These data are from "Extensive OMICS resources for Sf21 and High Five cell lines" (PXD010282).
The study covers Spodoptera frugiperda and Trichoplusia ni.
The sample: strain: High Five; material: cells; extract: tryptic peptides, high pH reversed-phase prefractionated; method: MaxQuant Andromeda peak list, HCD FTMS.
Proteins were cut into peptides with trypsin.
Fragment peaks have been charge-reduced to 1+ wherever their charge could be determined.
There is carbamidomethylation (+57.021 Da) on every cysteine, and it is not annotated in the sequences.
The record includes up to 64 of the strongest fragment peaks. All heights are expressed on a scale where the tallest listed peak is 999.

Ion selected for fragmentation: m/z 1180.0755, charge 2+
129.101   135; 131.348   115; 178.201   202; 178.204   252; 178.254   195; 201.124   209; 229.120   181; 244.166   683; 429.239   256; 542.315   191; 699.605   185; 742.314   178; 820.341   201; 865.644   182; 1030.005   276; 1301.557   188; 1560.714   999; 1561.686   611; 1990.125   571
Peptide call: TVVELEKPADFDDGGWQEVPK - 0.90
Modified residues: none; Chemical formula: C106H159N25O36; Precursor mass error: -0.6 ppm; Matched intensity: 46%; Bond coverage: 5 of 20; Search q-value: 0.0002; From protein: Uncharacterized protein DDB_G0286299-like (LOC113496811, A0A7E5VV10)
Peak identities:
y14	1560.714
y2	244.166
b4	429.239
b2	201.124
b5	542.315
internal-VE	229.120
y1-H2O	129.101